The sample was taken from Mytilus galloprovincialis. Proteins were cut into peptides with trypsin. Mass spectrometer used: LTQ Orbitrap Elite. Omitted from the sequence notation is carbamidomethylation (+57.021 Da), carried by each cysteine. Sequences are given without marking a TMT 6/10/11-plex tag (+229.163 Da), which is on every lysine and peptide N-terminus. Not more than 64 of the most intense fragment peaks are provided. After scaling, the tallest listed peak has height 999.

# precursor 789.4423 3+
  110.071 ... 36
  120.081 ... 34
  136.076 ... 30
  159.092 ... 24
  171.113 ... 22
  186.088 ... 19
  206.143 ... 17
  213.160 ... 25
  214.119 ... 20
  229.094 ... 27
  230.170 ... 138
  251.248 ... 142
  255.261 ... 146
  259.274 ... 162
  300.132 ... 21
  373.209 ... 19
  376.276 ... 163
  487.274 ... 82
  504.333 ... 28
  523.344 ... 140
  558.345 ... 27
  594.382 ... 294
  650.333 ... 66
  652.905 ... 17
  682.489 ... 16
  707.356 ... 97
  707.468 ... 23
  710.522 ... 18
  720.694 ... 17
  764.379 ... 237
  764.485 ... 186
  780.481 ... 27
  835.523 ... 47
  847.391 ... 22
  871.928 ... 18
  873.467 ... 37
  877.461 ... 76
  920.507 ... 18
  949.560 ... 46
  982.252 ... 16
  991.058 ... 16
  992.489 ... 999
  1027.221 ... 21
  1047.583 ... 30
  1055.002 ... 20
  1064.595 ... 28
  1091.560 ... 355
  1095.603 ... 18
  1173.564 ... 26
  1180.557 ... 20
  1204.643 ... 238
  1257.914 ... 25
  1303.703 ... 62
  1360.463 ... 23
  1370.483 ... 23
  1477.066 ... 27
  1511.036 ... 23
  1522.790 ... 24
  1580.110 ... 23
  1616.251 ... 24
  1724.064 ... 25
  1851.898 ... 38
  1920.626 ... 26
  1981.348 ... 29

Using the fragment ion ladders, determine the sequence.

The neutral mass is 2365.305 Da for the 3+ precursor at m/z 789.4423.

The y series is read from the C-terminus and starts from water plus a proton (19.018):
y1 376.276: +357.258 = K(+229.16)
y2 523.344: +147.068 = F
y3 594.382: +71.038 = A
y4 707.468: +113.086 = L/I
y5 764.485: +57.017 = G
y6 835.523: +71.038 = A
y7 949.560: +114.037 = N
From: last y ion; to: whole peptide (MH+); difference: 1416.75 = a gap that this step does not resolve

We read the b series from the N-terminus, starting from a proton (1.007):
b2 487.274: +486.267 = perhaps A + W, or E + Q, after taking off the terminal +229.16 (order unknown)
b3 650.333: +163.059 = Y
b4 707.356: +57.023 = G
b5 764.379: +57.023 = G
b6 877.461: +113.082 = L/I
b7 992.489: +115.028 = D
b8 1091.560: +99.071 = V
b9 1204.643: +113.083 = L/I
b10 1303.703: +99.060 = V

Given the precursor mass, the b ion at 1303.703 and the y ion at 949.560 break bonds that are 114.06 apart: N

What the steps support is <gap 486.267>YGGLDVLVNNAGLAFK; they leave the rest open. Read L as L or I.

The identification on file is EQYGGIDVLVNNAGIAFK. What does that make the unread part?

- (+229.16)-EQ: calculated 486.264, observed 486.267
The whole peptide comes to 2365.305 Da, against 2365.305 measured.

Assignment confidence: confident
Peak annotations: Imm-F at 120.081, Imm-Y at 136.076, int(GI) at 171.113, int(NA) at 186.088, int(VL) at 213.160, int(VN) at 214.119, int(NN) at 229.094, whole tag at 230.170, int(NNA) at 300.132, y1 at 376.276, b2 at 487.274, y2 at 523.344, y3 at 594.382, b3 at 650.333, b4 at 707.356, y4 at 707.468, b5 at 764.379, y5 at 764.485, y6 at 835.523, b6 at 877.461, y7 at 949.560, b7 at 992.489, b8 at 1091.560, b9 at 1204.643, b10 at 1303.703